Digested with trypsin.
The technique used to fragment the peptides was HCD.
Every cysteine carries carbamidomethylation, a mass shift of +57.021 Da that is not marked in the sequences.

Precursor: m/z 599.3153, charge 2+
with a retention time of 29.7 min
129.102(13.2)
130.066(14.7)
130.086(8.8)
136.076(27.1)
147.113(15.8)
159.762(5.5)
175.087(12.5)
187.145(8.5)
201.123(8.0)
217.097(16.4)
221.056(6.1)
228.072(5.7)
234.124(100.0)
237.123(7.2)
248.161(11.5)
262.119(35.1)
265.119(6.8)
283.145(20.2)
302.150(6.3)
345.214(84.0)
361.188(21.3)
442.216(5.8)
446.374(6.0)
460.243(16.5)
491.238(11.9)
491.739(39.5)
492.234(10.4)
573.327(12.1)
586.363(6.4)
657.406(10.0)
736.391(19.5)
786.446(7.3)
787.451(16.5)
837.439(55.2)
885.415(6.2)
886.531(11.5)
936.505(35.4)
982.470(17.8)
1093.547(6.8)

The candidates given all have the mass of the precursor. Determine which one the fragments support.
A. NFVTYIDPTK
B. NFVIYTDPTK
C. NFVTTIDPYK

A - NFVTYIDPTK.

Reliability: 99%
Assignments: {"y(1)-H2O": 129.102, "y(1)-NH3": 130.086, "Imm-Y": 136.076, "y(1)": 147.113, "internal VT": 201.123, "a(2)": 234.124, "internal TY-CO": 237.123, "y(2)": 248.161, "b(2)": 262.119, "internal TY": 265.119, "y(3)": 345.214, "b(3)": 361.188, "y(4)": 460.243, "y(5)": 573.327, "y(6)": 736.391, "y(7)": 837.439, "y(8)": 936.505}